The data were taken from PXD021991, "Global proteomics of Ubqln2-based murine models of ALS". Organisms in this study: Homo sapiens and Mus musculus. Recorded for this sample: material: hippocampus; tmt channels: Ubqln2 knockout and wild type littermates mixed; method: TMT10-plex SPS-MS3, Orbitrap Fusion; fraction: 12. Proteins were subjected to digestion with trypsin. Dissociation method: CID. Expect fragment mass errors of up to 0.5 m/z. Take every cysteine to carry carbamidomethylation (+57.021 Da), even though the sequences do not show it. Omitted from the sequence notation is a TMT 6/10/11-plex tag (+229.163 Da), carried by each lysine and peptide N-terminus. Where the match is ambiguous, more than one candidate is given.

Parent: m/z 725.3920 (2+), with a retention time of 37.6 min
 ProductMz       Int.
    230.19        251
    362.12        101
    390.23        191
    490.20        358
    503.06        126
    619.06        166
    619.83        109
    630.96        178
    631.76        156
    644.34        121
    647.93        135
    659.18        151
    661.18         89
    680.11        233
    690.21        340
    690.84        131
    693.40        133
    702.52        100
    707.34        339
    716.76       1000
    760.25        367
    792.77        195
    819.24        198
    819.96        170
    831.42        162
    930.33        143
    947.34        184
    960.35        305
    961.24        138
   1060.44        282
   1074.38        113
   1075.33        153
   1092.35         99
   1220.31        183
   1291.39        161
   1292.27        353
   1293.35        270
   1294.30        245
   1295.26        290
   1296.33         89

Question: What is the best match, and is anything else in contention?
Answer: CLQEAENK, 0.99

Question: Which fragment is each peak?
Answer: 490.20 = y2, 619.06 = y3, 690.21 = y4, 819.24 = y5, 947.34 = y6, 1060.44 = y7, 390.23 = b1, 503.06 = b2, 760.25 = b4, 831.42 = b5, 960.35 = b6, 1074.38 = b7, 930.33 = y6-NH3, 362.12 = a1, 961.24 = b6 iso1

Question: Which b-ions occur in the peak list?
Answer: b1, b2, b4, b5, b6 and b7.

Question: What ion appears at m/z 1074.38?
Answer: The signal at m/z 1074.38 corresponds to b7, namely the first 7 residues (CLQEAEN), charge 1+.

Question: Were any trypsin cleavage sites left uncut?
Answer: Count: 0.